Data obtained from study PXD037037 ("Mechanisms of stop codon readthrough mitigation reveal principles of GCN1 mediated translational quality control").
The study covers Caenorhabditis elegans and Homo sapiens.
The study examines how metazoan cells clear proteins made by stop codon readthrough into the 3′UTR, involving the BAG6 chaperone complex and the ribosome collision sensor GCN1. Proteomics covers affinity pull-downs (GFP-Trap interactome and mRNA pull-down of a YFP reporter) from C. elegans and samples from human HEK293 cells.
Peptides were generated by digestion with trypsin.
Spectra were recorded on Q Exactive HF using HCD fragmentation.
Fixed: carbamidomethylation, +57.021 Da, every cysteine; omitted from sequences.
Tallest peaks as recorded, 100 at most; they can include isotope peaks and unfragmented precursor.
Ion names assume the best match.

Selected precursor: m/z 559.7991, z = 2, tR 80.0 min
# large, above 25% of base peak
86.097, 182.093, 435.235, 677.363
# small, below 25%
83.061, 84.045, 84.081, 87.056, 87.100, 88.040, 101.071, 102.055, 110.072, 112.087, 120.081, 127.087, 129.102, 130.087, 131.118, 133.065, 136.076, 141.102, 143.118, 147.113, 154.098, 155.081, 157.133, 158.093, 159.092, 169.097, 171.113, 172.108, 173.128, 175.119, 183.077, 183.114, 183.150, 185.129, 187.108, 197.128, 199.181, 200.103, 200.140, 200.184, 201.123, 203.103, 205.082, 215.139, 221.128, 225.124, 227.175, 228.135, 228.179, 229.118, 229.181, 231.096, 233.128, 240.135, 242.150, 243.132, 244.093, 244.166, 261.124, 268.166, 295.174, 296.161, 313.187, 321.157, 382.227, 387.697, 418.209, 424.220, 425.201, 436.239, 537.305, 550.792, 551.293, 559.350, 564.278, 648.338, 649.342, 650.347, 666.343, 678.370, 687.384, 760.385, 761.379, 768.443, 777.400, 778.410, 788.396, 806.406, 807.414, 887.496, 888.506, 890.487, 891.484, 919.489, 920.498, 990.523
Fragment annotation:
- y1 +R, 175.119
- y3 +PY, 435.235
- y4 +E, 564.278
- y5 +L, 677.363
- y6 +E, 806.406
- y7 +L, 919.489
- y8 +A, 990.523
- b2 +QA, 200.103
- b3 +L, 313.187
- y1-NH3, 158.093
- y2-NH3, 321.157
- y3-NH3, 418.209
- y6-H2O, 788.396
- b2-H2O, 182.093
- b2-NH3, 183.077
- b3-H2O, 295.174
- b3-NH3, 296.161
- b4-H2O, 424.220
- b4-NH3, 425.201
- b5-H2O, 537.305
- b6-H2O, 666.343
- a1, 101.071
- a2, 172.108
- prec-H2O 2+, 550.792
- AL-CO internal, 157.133
- AL internal, 185.129
- LE-CO internal, 215.139
- LE-H2O internal, 225.124
- PY-CO internal, 233.128
- LE internal, 243.132
- PY internal, 261.124
- Imm-E-H2O, 84.045
- Imm-L/I, 86.097
- Imm-E, 102.055
- Imm-R-NH3, 112.087
- Imm-Y, 136.076
- Imm-L/I 13C, 87.100
- y3 13C, 436.239
- prec-H2O 2+ 13C, 551.293
- y5 13C, 678.370
- y6 13C, 807.414
- y7 13C, 920.498
Proposed peptide: QALELEPYR (confidence 99%)
Monoisotopic mass: 1117.5768 Da
Matched intensity: 61%
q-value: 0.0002
From protein: Transmembrane protein (CELE_R05G9.3, Q966H1)
Location: 64-72
Taxon: Caenorhabditis elegans
Neutral mass: 1117.584 Da